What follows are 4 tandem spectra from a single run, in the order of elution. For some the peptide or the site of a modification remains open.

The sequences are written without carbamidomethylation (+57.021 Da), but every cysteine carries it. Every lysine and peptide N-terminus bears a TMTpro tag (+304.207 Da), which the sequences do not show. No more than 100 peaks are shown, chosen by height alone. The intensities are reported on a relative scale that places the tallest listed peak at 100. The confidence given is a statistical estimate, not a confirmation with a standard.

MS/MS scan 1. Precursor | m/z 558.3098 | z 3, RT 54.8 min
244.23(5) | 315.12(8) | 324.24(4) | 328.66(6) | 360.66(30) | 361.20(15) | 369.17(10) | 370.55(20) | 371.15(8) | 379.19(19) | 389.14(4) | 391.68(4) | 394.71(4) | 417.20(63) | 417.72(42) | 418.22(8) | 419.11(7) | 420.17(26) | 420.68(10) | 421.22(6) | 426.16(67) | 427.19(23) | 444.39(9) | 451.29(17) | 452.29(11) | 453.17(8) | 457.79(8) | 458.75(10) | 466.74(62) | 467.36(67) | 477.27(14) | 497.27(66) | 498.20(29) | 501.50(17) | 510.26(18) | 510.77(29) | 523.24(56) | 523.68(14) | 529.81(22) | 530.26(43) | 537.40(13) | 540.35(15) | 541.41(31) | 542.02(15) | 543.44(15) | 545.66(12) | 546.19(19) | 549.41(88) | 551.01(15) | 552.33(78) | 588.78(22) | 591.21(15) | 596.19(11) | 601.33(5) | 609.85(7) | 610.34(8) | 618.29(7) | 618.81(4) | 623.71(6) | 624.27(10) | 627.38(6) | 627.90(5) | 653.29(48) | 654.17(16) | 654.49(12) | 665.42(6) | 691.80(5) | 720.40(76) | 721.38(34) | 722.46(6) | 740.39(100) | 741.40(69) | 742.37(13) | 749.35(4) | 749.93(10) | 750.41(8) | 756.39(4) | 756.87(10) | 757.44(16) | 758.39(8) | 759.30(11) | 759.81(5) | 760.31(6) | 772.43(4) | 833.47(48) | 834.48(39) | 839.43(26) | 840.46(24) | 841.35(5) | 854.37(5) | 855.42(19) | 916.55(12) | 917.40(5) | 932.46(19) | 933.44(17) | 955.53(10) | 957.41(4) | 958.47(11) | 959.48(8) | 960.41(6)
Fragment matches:
- y3, 369.17
- y9++, 420.17
- y4, 426.16
- y4 isotope, 427.19
- b2, 477.27
- y5, 497.27
- y5 isotope, 498.20
- b7++, 510.77
- y11++, 541.41
- p-H2O+++, 552.33
- y6, 596.19
- y7, 653.29
- y7 isotope, 654.17
- b4, 720.40
- b4 isotope, 721.38
- y8, 740.39
- b13++, 749.35
- b5, 833.47
- y9, 839.43
- b6, 932.46
Interpretation: TANELVSGVAGGHR at M+1
Certainty: confident, 99%
Formula: C64[13C]7H119N21[15N]2O23
Calculated monoisotopic mass: 1670.9025 Da

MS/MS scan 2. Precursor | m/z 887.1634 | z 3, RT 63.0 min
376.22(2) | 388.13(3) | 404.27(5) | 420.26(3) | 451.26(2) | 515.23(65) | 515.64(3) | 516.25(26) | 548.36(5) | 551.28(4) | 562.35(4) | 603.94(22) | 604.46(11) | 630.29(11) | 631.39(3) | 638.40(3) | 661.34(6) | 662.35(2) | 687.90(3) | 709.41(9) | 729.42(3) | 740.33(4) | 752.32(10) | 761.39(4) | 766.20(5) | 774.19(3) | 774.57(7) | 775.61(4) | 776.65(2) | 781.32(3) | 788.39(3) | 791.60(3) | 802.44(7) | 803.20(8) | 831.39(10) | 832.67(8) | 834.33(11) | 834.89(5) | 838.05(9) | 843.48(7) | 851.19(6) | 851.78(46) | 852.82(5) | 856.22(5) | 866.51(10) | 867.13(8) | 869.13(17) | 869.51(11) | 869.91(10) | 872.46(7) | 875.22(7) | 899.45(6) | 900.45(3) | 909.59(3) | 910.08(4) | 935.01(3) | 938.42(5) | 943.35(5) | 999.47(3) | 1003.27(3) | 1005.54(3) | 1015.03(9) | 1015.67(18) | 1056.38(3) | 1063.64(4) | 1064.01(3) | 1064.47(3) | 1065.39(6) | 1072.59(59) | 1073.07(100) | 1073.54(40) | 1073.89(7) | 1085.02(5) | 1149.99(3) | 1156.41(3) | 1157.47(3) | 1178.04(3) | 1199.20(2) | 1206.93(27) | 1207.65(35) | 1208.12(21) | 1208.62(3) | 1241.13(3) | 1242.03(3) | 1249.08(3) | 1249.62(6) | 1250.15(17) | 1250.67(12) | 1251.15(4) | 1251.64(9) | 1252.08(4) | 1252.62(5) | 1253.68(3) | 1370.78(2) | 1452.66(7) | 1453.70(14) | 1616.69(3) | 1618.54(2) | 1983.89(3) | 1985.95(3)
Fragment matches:
- y5, 515.23
- b3, 562.35
- b6++, 603.94
- y6, 630.29
- y6 isotope, 631.39
- b4, 661.34
- b4 isotope, 662.35
- b9++, 752.32
- b5, 774.57
- b5 isotope, 775.61
- b10++, 803.20
- b11++, 831.39
- y9, 899.45
- y9 isotope, 900.45
- b13++, 909.59
- b15++, 1015.67
- b16++, 1073.07
- y19++, 1085.02
- y12, 1156.41
- y12 isotope, 1157.47
- b6, 1206.93
- b19++, 1207.65
- y15, 1453.70
Interpretation: SVAVLKPAQ[Deamidated]TGVGPDDPGDAR
Certainty: possible, 45%
Runners-up: SVAVLKPAQTGVGPDDPGDAR at M+1 - possible, 40%

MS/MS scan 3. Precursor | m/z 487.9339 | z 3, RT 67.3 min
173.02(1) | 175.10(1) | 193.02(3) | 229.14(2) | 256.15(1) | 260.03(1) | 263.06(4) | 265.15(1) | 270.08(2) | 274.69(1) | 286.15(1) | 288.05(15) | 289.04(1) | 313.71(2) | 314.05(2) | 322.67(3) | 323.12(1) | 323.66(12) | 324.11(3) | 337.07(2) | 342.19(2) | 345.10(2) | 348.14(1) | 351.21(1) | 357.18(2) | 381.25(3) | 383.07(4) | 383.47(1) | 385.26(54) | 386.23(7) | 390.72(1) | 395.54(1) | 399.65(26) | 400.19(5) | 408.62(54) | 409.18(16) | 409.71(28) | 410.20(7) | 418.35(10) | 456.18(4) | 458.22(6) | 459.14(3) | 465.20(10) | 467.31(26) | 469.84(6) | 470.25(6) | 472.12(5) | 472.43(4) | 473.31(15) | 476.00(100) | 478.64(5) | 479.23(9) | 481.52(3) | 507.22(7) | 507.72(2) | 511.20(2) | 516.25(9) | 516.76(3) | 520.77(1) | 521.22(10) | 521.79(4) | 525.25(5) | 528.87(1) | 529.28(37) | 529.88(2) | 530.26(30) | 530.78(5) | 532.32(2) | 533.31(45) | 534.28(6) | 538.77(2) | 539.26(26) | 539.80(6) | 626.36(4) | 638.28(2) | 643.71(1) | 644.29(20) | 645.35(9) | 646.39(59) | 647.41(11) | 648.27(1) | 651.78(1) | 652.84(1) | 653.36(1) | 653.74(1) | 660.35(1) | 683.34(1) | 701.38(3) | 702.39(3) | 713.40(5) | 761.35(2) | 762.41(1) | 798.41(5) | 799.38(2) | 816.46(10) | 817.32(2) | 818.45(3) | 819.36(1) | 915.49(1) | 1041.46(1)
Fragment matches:
- y2, 288.05
- y6++, 322.67
- b3++, 323.66
- y3, 385.26
- y3 isotope, 386.23
- y8-H2O++, 399.65
- y8++, 408.62
- b1, 418.35
- b6-H2O++, 458.22
- y9++, 465.20
- b6++, 467.31
- b2-NH3, 516.25
- y5, 529.28
- b2, 533.31
- b2 isotope, 534.28
- b8++, 539.26
- y6, 644.29
- y6 isotope, 645.35
- b3, 646.39
- b3 isotope, 647.41
- y7, 701.38
- b4, 761.35
- b4 isotope, 762.41
- y8-H2O, 798.41
- y8-H2O isotope, 799.38
- y8, 816.46
- y8 isotope, 817.32
- b5, 818.45
- b5 isotope, 819.36
Interpretation: IDIN[Deamidated]GDGSPLR
Certainty: confident, 99%
Formula: C56[13C]7H105N15[15N]2O22
Calculated monoisotopic mass: 1460.7796 Da

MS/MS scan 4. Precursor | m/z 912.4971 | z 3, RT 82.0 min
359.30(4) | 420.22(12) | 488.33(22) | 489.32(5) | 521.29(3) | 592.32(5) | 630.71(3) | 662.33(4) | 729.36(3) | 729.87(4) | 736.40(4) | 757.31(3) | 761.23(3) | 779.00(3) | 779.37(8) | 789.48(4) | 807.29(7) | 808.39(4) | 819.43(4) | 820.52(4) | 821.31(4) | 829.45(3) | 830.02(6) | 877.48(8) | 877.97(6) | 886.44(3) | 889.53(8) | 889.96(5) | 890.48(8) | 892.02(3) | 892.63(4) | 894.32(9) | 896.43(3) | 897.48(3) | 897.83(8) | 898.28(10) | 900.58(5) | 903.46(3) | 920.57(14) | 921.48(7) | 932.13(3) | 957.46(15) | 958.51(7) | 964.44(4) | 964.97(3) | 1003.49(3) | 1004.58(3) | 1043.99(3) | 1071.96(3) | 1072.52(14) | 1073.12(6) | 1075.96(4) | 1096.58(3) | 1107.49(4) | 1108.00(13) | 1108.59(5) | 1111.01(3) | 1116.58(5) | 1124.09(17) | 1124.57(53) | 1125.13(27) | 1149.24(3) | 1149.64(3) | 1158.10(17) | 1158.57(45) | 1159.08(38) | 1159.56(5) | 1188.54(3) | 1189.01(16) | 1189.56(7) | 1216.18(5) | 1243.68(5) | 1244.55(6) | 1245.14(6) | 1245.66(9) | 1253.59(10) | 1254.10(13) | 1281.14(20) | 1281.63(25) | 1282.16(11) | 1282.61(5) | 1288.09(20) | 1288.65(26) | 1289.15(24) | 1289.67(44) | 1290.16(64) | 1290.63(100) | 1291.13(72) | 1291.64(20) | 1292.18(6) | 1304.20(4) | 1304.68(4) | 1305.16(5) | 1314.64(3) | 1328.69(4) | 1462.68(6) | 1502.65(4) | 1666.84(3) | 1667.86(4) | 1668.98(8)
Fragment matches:
- y3, 359.30
- b1, 420.22
- y4, 488.33
- y4 isotope, 489.32
- b2, 521.29
- b3, 592.32
- b5, 736.40
- b6-H2O, 789.48
- b6, 807.29
- b6 isotope, 808.39
- b15++, 889.53
- b7, 920.57
- b7 isotope, 921.48
- y9, 957.46
- y9 isotope, 958.51
- y21++, 1072.52
- y22++, 1108.00
- b9, 1116.58
- b20++, 1124.57
- y23++, 1158.57
- b21++, 1189.01
- y11-NH3, 1243.68
- b22++, 1245.66
- b23++, 1281.14
Interpretation: DTAGSALPVVSTAFRPVTGDELAR at M+1
Certainty: probable, 90%
Formula: C113[13C]7H197N31[15N]2O39
Calculated monoisotopic mass: 2733.4622 Da

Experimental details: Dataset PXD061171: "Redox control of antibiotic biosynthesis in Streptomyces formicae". Taxon: Streptomyces formicae. Conditions of this sample: material: whole-cell biomass; medium: SFM agar; time: 5 days growth. Protein digestion was performed with trypsin. For these measurements the instrument was Orbitrap Eclipse and fragmentation was done by CID. Fragment tolerance: 0.5 m/z.